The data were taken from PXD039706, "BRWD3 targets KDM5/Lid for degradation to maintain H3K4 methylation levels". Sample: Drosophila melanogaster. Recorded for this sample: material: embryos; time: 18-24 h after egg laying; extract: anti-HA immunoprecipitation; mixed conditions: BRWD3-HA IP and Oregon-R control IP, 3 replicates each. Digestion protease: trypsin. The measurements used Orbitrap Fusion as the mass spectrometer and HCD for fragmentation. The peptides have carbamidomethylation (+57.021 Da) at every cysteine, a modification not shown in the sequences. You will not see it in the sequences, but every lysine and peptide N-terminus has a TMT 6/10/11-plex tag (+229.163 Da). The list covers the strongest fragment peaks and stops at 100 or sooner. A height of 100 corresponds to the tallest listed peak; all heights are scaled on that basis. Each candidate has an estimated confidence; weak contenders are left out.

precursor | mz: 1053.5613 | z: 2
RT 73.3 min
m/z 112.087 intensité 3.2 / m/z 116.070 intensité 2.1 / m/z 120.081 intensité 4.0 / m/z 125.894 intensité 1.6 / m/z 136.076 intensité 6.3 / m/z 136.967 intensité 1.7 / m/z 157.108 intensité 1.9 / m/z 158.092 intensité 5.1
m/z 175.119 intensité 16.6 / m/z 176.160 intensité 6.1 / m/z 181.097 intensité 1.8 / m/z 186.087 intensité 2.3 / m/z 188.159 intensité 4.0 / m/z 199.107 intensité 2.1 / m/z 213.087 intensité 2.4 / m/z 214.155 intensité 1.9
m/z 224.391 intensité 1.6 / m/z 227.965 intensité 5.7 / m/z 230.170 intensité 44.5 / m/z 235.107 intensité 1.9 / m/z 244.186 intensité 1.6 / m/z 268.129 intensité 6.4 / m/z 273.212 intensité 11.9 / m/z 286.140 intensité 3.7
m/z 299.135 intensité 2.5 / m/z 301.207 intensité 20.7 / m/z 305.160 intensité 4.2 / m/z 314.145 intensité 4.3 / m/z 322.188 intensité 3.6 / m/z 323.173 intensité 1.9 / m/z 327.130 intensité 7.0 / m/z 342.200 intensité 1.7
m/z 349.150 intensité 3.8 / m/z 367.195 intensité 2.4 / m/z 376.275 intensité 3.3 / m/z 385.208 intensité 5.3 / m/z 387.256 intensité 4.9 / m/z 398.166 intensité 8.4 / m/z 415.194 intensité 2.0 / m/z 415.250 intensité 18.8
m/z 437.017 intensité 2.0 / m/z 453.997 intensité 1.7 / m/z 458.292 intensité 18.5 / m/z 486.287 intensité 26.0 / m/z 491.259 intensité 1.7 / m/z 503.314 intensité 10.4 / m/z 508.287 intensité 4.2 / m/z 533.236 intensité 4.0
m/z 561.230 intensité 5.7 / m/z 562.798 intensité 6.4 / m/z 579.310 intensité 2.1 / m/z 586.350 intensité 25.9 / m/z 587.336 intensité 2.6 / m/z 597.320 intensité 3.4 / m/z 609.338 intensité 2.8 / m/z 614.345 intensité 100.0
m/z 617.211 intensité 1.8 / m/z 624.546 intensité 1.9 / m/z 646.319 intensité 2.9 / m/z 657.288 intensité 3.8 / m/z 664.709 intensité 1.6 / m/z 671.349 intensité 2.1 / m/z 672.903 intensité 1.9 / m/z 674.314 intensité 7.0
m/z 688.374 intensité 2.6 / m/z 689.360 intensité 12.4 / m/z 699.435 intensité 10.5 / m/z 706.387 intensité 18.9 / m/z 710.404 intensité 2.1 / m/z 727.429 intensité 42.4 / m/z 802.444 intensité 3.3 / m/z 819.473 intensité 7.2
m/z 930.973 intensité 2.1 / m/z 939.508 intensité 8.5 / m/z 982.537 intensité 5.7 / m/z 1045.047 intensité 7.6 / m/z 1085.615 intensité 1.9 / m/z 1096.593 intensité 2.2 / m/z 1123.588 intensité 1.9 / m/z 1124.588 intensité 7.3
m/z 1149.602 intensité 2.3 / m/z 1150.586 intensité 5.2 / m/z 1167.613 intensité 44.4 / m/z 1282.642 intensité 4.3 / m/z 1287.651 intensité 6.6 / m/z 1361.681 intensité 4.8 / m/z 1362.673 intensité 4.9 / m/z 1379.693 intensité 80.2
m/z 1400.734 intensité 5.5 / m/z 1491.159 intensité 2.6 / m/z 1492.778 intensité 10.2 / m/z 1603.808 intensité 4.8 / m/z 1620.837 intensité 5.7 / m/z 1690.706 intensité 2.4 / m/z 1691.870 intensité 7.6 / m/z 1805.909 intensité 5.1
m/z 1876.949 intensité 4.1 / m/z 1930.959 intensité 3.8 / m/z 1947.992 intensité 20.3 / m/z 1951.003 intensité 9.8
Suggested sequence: ANAQIPDNAYLPTSVFR - firm
PTMs: only the fixed ones | Molecular formula: C92[13C]4H149N24[15N]O28 | Theoretical neutral mass: 2105.1108 Da | Bond coverage: 14 of 16 | Observed mass: 2105.108 Da
Peak labels:
* 112.087 = imm(R-NH3)
* 120.081 = imm(F)
* 136.076 = imm(Y)
* 157.108 = y1-H2O
* 158.092 = y1-NH3
* 175.119 = y1
* 181.097 = PT-H2O internal
* 186.087 = NA internal
* 199.107 = PT internal
* 213.087 = PD internal
* 230.170 = intact tag
* 235.107 = AY internal
* 268.129 = PTS-H2O internal
* 273.212 = a1
* 286.140 = PTS internal
* 301.207 = b1
* 305.160 = y2-NH3
* 314.145 = NAQ internal
* 322.188 = y2
* 327.130 = PDN internal
* 349.150 = NAY internal
* 385.208 = PTSV internal
* 387.256 = a2
* 398.166 = PDNA internal
* 415.250 = b2
* 458.292 = a3
* 486.287 = b3
* 491.259 = y4-NH3
* 508.287 = y4
* 561.230 = PDNAY internal
* 586.350 = a4
* 597.320 = b4-NH3
* 609.338 = y5
* 614.345 = b4
* 674.314 = PDNAYL internal
* 688.374 = y6-H2O
* 689.360 = y6-NH3
* 699.435 = a5
* 706.387 = y6
* 710.404 = b5-NH3
* 727.429 = b5
* 802.444 = y7-NH3
* 819.473 = y7
* 939.508 = b7
* 982.537 = y8
* 1045.047 = precursor-NH3++
* 1096.593 = a9
* 1124.588 = b9
* 1149.602 = y10-H2O
* 1150.586 = y10-NH3
* 1167.613 = y10
* 1282.642 = y11
* 1287.651 = b10
* 1361.681 = y12-H2O
* 1362.673 = y12-NH3
* 1379.693 = y12
* 1400.734 = b11
* 1492.778 = y13
* 1603.808 = y14-NH3
* 1620.837 = y14
* 1691.870 = y15
* 1805.909 = y16